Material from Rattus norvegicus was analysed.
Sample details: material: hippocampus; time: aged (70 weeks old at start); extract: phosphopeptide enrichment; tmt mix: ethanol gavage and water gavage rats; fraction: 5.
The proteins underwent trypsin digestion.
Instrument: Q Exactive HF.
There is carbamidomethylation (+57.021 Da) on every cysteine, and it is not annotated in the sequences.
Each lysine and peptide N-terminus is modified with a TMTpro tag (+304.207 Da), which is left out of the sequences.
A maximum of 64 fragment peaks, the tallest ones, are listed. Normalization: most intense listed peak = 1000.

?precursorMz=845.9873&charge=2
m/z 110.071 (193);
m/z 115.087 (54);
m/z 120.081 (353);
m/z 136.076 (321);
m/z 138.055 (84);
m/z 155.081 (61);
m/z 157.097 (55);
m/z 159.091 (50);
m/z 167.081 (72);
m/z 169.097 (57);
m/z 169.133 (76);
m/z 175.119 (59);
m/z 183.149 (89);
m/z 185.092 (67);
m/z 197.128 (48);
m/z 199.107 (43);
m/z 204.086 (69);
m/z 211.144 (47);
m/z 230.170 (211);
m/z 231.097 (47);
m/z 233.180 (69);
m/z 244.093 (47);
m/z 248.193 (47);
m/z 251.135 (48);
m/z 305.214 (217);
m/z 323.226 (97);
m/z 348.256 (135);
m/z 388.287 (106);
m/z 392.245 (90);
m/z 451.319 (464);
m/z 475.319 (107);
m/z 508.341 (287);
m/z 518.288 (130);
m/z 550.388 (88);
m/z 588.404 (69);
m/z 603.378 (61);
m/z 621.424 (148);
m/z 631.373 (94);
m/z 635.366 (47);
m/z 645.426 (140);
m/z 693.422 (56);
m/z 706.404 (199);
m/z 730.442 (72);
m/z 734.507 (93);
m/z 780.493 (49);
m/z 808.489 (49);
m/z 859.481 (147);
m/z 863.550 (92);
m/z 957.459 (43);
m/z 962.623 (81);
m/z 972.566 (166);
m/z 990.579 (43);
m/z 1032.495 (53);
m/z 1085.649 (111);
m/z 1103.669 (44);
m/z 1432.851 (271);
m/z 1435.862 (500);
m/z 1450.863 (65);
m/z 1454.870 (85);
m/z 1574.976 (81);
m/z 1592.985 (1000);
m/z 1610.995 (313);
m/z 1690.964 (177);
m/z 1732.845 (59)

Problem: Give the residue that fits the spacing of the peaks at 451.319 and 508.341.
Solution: A residue mass of 57.021, that of glycine (G), matches the observed gap of 57.022.

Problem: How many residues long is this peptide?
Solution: It has 10 residues.

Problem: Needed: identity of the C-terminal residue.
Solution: K (lysine).

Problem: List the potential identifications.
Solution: SGS[Phospho]IVELLGK
Est. probability: 0.98

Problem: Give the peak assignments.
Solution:
m/z 305.214: intact tag
m/z 392.245: b_1
m/z 451.319: y_1
m/z 508.341: y_2
m/z 518.288: b_3-H3PO4
m/z 621.424: y_3
m/z 631.373: b_4-H3PO4
m/z 730.442: b_5-H3PO4
m/z 734.507: y_4
m/z 859.481: b_6-H3PO4
m/z 863.550: y_5
m/z 957.459: b_6
m/z 962.623: y_6
m/z 972.566: b_7-H3PO4
m/z 1085.649: b_8-H3PO4
m/z 1690.964: prec

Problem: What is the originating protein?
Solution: Huntingtin (Htt, A0A8I6AXC3), residues 396 to 405.